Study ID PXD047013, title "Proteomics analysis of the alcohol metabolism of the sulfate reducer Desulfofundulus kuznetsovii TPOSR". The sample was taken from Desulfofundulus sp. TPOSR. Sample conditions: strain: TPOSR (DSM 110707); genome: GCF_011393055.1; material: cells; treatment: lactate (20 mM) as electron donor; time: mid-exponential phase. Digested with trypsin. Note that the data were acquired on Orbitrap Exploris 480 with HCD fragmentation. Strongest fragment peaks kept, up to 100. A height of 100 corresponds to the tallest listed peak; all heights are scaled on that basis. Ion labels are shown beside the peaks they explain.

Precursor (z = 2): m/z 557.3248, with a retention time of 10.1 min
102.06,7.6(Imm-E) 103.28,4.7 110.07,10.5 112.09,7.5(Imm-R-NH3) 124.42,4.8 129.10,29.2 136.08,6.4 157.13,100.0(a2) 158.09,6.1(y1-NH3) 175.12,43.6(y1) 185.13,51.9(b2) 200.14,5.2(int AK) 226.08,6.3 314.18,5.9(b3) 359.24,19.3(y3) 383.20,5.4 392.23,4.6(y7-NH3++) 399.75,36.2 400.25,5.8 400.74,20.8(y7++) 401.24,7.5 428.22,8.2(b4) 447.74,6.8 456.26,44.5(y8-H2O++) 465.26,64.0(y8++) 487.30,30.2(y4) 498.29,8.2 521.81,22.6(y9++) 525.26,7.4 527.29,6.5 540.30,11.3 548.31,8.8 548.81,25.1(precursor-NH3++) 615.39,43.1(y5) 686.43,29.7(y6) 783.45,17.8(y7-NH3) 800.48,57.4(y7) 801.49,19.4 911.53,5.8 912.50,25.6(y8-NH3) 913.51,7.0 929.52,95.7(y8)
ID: AIENAKQAIR
Reliability: secure, 99%
Lower-ranked matches: none
Monoisotopic mass: 1112.6302 Da; Backbone bonds with an ion: 8 of 9; Observed mass: 1112.635 Da; Order taken from the database: A8-I9